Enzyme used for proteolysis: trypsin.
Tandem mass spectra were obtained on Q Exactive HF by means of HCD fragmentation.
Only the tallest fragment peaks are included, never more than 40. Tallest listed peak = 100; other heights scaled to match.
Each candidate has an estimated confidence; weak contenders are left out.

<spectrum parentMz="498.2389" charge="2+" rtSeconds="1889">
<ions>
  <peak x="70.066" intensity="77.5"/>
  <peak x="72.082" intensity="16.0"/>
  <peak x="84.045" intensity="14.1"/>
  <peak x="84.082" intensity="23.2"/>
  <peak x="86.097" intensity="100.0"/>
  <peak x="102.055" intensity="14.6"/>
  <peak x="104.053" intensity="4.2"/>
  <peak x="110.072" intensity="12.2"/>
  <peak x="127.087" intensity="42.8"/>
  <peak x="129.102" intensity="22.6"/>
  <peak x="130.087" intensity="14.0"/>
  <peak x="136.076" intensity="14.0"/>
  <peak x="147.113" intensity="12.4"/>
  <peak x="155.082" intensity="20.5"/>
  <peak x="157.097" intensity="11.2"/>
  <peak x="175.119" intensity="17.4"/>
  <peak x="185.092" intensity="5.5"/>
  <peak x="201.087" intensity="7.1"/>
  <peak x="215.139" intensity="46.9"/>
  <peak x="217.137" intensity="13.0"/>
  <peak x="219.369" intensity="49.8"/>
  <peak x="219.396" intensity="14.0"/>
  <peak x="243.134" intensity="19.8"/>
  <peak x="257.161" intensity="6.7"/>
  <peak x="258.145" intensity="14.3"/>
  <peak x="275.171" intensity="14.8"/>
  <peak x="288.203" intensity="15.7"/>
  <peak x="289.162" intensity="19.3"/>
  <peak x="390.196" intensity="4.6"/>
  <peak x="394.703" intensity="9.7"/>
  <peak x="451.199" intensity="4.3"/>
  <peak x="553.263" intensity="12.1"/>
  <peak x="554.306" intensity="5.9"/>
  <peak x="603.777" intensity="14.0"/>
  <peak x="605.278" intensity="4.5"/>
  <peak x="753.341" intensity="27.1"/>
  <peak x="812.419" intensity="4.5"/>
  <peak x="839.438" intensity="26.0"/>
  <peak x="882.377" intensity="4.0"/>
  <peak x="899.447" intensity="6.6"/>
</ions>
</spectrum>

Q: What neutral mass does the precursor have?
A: Applying (m/z − 1.00728) × 2 yields 994.463 Da.

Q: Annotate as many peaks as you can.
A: 147.11 -> y1+ +K | 275.17 -> y2+ +Q | 390.20 -> y3+ +D | 553.26 -> y4+ +Y | 753.34 -> y6+ +AE | 882.38 -> y7+ +E | 243.13 -> b2+ +LE | 129.10 -> y1-H2O+ | 130.09 -> y1-NH3+ | 257.16 -> y2-H2O+ | 258.15 -> y2-NH3+ | 215.14 -> a2+ | 84.05 -> Imm-E-H2O | 84.08 -> Imm-K-NH3 | 86.10 -> Imm-L/I | 102.06 -> Imm-E | 136.08 -> Imm-Y

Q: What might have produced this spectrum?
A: LEAEYDQK [confident, 99%]

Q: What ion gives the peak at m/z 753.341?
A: For m/z 753.341, the assignment is y6+: the last 6 residues (AEYDQK), charge 1+.